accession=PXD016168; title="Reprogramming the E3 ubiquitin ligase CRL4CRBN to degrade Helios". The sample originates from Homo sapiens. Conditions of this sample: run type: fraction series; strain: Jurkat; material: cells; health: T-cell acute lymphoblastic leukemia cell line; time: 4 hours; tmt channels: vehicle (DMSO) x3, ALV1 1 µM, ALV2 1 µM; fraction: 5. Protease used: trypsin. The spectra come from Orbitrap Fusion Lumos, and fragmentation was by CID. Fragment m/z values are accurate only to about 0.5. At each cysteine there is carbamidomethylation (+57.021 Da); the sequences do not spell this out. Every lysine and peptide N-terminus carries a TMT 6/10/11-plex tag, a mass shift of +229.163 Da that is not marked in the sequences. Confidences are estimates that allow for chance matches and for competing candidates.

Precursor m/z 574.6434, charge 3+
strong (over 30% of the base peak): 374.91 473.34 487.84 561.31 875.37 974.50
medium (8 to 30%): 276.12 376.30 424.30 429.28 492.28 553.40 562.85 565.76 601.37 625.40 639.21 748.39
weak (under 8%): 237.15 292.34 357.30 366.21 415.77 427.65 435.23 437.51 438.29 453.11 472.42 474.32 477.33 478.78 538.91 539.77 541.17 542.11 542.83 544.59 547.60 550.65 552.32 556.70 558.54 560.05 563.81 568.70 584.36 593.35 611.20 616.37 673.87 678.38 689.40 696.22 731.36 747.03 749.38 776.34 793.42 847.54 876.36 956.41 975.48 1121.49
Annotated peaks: 473.34 -> y(2), 561.31 -> b(8)^2, 875.37 -> b(6), 974.50 -> b(7), 487.84 -> b(7)^2, 374.91 -> y(4)^2, 625.40 -> y(9)^2 or b(9)^2, 601.37 -> y(3), 424.30 -> y(5)^2, 748.39 -> y(4), 565.76 -> y(8)-H2O^2, 376.30 -> y(1), 429.28 -> b(6)-H2O^2, 474.32 -> y(2) M+1, 438.29 -> b(6)^2, 975.48 -> b(7) M+1, 689.40 -> b(4), 876.36 -> b(6) M+1, 1121.49 -> b(8), 776.34 -> b(5), 731.36 -> y(4)-NH3, 584.36 -> y(3)-NH3, 847.54 -> y(5), 749.38 -> y(4) M+1
Putative peptide: ENTDSVVM[+15.9949]QPK - 99%
Modified residues: oxidation on M8
Formula: C67[13C]8H126N16[15N]2O25S
Calculated monoisotopic mass: 1720.9071 Da
Error: +0.7 ppm
Explained intensity: 70%
From protein: CCAAT/enhancer-binding protein zeta (CEBPZ, Q03701)
Species: Homo sapiens
Order taken from the database: E1-D4